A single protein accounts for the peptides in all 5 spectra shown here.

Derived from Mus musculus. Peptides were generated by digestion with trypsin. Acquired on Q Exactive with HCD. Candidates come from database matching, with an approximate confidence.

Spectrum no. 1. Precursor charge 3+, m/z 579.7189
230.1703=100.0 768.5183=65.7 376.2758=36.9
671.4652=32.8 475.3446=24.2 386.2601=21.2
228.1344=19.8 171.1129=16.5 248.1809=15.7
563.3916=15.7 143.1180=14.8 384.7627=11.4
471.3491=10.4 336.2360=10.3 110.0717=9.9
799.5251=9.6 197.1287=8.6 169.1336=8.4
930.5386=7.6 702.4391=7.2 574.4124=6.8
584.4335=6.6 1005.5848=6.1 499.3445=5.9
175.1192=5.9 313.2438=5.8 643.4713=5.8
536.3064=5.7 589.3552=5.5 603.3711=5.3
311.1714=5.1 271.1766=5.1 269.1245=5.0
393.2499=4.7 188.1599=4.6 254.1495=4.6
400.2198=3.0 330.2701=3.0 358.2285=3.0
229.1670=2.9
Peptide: VAGASLLK[+229.1629]PPVVK[+229.1629], almost certain, 99%
Ions assigned:
tag ion	230.1703
y5	768.5183
y1	376.2758
y4	671.4652
y2	475.3446
b3	228.1344
b2	171.1129
y6^2	563.3916
a2	143.1180
y5^2	384.7627
internal-LK[+229.1629]	471.3491
y4^2	336.2360
internal-PV	197.1287
internal-PV-28	169.1336
y3	574.4124
internal-LLK[+229.1629]	584.4335
internal-PPVV	393.2499

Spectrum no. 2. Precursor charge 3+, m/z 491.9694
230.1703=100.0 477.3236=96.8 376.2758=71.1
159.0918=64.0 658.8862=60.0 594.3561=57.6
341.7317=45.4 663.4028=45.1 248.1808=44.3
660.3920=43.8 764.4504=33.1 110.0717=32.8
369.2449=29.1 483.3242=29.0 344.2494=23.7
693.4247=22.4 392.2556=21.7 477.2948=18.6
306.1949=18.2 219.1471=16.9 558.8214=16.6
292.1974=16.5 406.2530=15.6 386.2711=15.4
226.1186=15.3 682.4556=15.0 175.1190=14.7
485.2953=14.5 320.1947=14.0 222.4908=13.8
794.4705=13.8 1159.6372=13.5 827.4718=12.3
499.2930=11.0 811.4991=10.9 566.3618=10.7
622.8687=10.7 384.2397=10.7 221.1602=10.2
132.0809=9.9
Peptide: [+229.1629]-RPQVTWTK[+229.1629], almost certain, 99%
Ions assigned:
tag ion	230.1703
y2	477.3236
y1	376.2758
immonium W	159.0918
b3-17	594.3561
y3	663.4028
y4	764.4504
b2	483.3242
b4-17	693.4247
b3^2	306.1949
b5^2	406.2530
b1	386.2711
internal-PQ	226.1186
b5-17	794.4705
b6^2	499.2930
b5	811.4991

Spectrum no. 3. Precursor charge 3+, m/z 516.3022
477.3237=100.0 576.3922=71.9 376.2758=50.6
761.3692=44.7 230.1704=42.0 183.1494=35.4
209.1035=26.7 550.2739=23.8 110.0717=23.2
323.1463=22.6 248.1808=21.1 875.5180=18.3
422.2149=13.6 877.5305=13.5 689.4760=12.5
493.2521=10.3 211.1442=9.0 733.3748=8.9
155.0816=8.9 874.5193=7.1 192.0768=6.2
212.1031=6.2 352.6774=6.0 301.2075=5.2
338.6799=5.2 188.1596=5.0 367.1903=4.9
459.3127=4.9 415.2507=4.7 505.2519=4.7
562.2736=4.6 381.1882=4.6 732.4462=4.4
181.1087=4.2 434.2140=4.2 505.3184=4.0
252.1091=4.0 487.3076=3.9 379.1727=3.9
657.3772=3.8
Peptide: AHNVAGPGGPIVTK[+229.1629], almost certain, 99%
Ions assigned:
y2	477.3237
y3	576.3922
y1	376.2758
b9	761.3692
tag ion	230.1704
internal-PI-28	183.1494
b2	209.1035
b6	550.2739
immonium H	110.0717
b3	323.1463
b4	422.2149
y4	689.4760
b5	493.2521
internal-PI	211.1442
a9	733.3748
internal-GP	155.0816
internal-GPG	212.1031
b8^2	352.6774
y2-18	459.3127
b9^2	381.1882
a2	181.1087
internal-HN	252.1091

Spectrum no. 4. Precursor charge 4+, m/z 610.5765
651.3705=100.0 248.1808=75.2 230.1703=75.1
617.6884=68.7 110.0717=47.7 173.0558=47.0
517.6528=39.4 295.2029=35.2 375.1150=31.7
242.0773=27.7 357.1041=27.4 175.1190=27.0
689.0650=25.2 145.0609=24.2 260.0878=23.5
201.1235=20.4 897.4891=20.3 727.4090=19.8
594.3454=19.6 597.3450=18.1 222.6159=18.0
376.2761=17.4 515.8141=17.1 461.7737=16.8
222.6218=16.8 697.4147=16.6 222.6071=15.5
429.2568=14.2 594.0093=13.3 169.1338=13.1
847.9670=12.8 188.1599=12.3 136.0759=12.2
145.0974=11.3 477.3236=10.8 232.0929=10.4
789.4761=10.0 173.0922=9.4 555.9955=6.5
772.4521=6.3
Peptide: DGSDITANDK[+229.1629]YGLAAEGK[+229.1629]R, almost certain, 99%
Ions assigned:
y14^3	651.3705
tag ion	230.1703
y13^3	617.6884
b2	173.0558
y10^3	517.6528
y3^2	295.2029
b4	375.1150
b3-18	242.0773
b4-18	357.1041
y1	175.1190
y15^3	689.0650
a2	145.0609
b3	260.0878
y16^3	727.4090
y12^3+i	594.3454
y9^2	597.3450
y8^2	515.8141
y12^3	594.0093
immonium Y	136.0759
internal-TA-28	145.0974
a3	232.0929
y5	789.4761
internal-TA	173.0922
y11^3	555.9955
y5-17	772.4521

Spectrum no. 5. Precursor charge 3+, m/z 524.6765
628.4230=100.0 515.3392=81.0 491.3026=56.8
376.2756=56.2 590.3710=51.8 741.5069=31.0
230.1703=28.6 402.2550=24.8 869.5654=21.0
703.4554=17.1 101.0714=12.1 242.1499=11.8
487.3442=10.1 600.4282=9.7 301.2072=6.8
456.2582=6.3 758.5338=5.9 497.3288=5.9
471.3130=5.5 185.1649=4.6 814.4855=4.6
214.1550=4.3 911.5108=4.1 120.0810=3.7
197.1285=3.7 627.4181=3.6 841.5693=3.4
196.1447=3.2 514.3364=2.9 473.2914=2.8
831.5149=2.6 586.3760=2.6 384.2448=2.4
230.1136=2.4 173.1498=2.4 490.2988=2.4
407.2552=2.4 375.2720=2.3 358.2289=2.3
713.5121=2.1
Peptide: [+229.1629]-ATLILQIVDK[+229.1629], almost certain, 99%
Ions assigned:
b4	628.4230
b3	515.3392
y2	491.3026
y1	376.2756
y3	590.3710
b5	741.5069
tag ion	230.1703
b2	402.2550
b6	869.5654
y4	703.4554
immonium Q	101.0714
internal-LQ	242.1499
a3	487.3442
a4	600.4282
b1	301.2072
b3-18	497.3288
y5-17	814.4855
internal-LQ-28	214.1550
a6	841.5693
y2-18	473.2914
y5	831.5149
b2-18	384.2448
y5-18^2	407.2552
a5	713.5121

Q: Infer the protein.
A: Myosin-binding protein C, cardiac-type (Mybpc3, O70468).

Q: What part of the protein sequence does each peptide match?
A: DGSDITANDKYGLAAEGKR (45-63), VAGASLLKPPVVK (176-188), AHNVAGPGGPIVTK (942-955), RPQVTWTK (998-1005), ATLILQIVDK (1052-1061).

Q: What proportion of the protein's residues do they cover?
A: Coverage: 64 of 1270 residues, 5%.